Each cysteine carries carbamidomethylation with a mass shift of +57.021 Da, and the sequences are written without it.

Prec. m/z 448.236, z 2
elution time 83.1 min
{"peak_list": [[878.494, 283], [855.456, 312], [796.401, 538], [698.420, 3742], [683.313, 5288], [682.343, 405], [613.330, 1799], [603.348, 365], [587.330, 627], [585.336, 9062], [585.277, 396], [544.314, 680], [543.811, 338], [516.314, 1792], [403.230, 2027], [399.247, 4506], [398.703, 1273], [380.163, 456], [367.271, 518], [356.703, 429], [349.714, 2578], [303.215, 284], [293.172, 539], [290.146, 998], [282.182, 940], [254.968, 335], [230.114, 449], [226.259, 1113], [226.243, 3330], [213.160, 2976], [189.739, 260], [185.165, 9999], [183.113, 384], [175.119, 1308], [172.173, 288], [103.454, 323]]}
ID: VIS[Phospho]LLDR 35%; VLS[Phospho]LLDR 30%; VIS[Phospho]ILDR 30%
Measured neutral mass: 894.457 Da
Ion assignments under the best match: a2 (185.165), y5-98 (585.336), y5 (683.313), p-98^2 (399.247), y6-98 (698.420), b2 (213.160), y6-98^2 (349.714), y3 (403.230), y4 (516.314), y1 (175.119), y6^2 (398.703), y2 (290.146), b3-98 (282.182), y5-98^2 (293.172), y6 (796.401), b3 (380.163)

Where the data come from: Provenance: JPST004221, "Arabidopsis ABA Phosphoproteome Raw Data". The sample derives from Arabidopsis thaliana. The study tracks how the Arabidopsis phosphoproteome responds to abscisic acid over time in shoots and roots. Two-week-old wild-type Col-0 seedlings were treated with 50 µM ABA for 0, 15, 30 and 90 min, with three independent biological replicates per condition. Conditions of this sample: strain: Col-0; genotype: wild type; material: root; treatment: abscisic acid (ABA); dose: 50 µM; time: 0 min; extract: phosphopeptide enrichment (HAMMOC). Protease for the digest: trypsin. Instrument = Q Exactive; fragmentation = HCD.